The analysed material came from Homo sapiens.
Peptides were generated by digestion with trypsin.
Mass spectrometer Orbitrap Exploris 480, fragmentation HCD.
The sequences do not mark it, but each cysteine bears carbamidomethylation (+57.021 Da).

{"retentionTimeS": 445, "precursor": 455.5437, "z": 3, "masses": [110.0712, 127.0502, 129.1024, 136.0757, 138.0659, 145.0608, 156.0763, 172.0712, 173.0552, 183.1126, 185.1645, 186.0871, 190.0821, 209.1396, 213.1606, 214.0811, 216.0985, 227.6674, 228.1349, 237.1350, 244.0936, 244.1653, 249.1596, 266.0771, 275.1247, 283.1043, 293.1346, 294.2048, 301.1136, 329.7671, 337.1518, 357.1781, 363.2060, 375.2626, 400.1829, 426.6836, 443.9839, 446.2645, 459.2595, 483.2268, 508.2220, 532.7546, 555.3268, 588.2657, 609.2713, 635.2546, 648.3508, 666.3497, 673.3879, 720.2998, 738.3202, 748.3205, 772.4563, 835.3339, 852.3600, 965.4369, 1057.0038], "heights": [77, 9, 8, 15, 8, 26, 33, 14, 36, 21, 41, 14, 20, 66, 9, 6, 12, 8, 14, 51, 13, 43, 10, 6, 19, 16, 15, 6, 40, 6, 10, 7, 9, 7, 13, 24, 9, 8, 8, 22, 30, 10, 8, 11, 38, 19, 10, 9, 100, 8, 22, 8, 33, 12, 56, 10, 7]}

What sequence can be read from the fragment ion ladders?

At charge 3+, a precursor m/z of 455.5437 gives a neutral mass of 1363.609 Da.

In the y series, reading runs from the C-terminus and begins at water plus a proton (19.018):
y1 156.0763: +137.0585 = H
y2 293.1346: +137.0583 = H
y4 508.2220: +215.0874 = possibly N + T, or Q + S
y5 609.2713: +101.0493 = T
y6 738.3202: +129.0489 = E
y7 852.3600: +114.0398 = N
y8 965.4369: +113.0769 = L/I
Last y ion to whole peptide (MH+): 399.18 = residues left unassigned

Take a proton (1.007) as the start and read the b series from the N-terminus:
b2 173.0552: +172.0479 = possibly D + G
b3 301.1136: +128.0584 = Q
b4 400.1829: +99.0693 = V

Putting the steps together: <gap 172.0479>QVLNET<gap 215.0874>HH. This is not a full sequence. I and L are not distinguished.

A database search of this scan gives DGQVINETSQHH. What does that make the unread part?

- DG: calculated 172.048, observed 172.0479
- SQ: calculated 215.091, observed 215.0874
The whole peptide comes to 1363.612 Da, against 1363.609 measured.

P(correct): 0.99
Interpreted peaks: 110.0712 = imm H, 852.3600 = y7, 185.1645 = int(VI-CO), 301.1136 = b3, 609.2713 = y5, 173.0552 = b2, 156.0763 = y1, 508.2220 = y4, 145.0608 = a2, 426.6836 = y7²⁺, 483.2268 = y8²⁺, 738.3202 = y6, 275.1247 = y2-H2O, 283.1043 = b3-H2O, 293.1346 = y2, 228.1349 = int(QV), 186.0871 = int(GQ), 400.1829 = b4, 244.0936 = int(NE), 216.0985 = int(SQ), 835.3339 = y7-NH3, 588.2657 = y10-NH3²⁺, 532.7546 = y9²⁺, 965.4369 = y8, 213.1606 = int(VI), 720.2998 = y6-H2O, 138.0659 = y1-H2O, 357.1781 = int(INE)